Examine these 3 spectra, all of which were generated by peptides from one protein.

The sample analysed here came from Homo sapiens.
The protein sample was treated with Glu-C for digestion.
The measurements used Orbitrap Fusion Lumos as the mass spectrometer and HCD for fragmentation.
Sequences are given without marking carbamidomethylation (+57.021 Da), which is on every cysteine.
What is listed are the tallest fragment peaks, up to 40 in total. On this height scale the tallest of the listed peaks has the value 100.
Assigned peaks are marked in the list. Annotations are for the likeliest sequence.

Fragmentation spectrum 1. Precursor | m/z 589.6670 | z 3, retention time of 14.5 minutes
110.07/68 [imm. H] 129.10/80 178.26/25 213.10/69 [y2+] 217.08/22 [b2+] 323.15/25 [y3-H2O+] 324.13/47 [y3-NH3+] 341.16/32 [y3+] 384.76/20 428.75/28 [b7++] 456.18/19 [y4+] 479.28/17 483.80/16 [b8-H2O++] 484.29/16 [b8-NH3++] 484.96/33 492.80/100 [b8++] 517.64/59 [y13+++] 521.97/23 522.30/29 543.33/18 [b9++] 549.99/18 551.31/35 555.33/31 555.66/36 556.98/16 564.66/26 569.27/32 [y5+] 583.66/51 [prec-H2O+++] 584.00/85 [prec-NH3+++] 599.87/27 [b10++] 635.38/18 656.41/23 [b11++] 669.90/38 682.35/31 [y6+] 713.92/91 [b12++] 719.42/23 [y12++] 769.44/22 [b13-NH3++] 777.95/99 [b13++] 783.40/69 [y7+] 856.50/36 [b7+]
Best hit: TDIKRNKKTLLDQHG
Est. probability: 0.99
Other possibilities: none

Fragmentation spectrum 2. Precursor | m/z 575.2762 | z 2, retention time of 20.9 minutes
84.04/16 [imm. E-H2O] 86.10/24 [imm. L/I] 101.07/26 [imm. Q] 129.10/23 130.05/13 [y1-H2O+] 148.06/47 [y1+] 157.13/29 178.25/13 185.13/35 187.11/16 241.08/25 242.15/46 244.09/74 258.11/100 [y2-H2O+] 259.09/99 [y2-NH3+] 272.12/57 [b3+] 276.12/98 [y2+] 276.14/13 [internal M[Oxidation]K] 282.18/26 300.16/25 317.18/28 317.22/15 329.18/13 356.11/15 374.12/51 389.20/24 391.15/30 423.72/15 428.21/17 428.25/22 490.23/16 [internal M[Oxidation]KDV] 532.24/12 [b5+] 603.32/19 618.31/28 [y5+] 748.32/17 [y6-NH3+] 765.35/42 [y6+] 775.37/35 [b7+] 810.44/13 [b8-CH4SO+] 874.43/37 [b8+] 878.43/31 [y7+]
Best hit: GDVLM[Oxidation]KDVQE
Est. probability: 0.99
Other possibilities: none

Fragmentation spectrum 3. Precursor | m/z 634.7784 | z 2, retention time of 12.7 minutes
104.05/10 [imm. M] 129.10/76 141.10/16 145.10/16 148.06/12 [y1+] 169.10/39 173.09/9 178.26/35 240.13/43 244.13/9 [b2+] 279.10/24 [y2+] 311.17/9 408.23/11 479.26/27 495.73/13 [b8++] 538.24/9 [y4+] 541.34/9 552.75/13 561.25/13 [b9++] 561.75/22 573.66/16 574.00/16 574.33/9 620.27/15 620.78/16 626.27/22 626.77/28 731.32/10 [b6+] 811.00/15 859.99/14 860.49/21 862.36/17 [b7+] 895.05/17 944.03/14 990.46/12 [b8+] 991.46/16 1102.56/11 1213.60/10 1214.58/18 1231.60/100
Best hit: KDEKDDMKME
Est. probability: 0.99
Other possibilities: none

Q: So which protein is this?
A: Protein LLP homolog (LLPH, Q9BRT6).

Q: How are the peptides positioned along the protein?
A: GDVLMKDVQE (37-46), KDEKDDMKME (67-76), TDIKRNKKTLLDQHG (77-91).

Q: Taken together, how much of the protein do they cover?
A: Coverage 27% (35/129 residues).